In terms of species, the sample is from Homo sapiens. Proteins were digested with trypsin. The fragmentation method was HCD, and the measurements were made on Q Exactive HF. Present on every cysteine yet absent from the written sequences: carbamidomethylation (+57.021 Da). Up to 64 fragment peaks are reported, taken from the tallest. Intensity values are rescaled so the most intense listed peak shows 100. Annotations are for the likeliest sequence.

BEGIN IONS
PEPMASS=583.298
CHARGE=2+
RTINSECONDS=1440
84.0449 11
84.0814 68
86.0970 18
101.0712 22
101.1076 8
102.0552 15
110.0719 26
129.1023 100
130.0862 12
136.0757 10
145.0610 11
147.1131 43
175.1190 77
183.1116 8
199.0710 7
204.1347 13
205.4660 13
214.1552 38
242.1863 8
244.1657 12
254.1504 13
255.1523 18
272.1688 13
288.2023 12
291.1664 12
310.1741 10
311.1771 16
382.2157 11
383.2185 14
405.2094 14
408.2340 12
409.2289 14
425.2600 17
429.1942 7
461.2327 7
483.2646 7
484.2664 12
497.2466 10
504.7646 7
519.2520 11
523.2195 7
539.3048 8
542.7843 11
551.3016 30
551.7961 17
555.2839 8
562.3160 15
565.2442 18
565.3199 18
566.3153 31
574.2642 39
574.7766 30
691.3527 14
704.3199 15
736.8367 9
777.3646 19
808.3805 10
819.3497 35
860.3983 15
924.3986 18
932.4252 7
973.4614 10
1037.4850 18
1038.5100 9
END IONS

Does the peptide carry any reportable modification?
Yes, it has oxidation on M3.

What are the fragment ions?
y1 at 147.1131 | y2 at 204.1347 | y3 at 291.1664 | y4 at 405.2094 | y8 at 777.3646 | y9 at 924.3986 | y10 at 1037.4850 | y10++ at 519.2520 | b2 at 242.1863 | y1-H2O at 129.1023 | y1-NH3 at 130.0862 | a1 at 101.1076 | p-CH4SO++ at 551.3016 | p-NH3++ at 574.7766 | imm(E-H2O) at 84.0449 | imm(K-NH3) at 84.0814 | imm(L/I) at 86.0970 | imm(E) at 102.0552

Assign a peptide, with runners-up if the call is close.
KLM[Oxidation]SGVENSGK (confidence 0.99)

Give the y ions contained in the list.
y1, y2, y3, y4, y8, y9 and y10.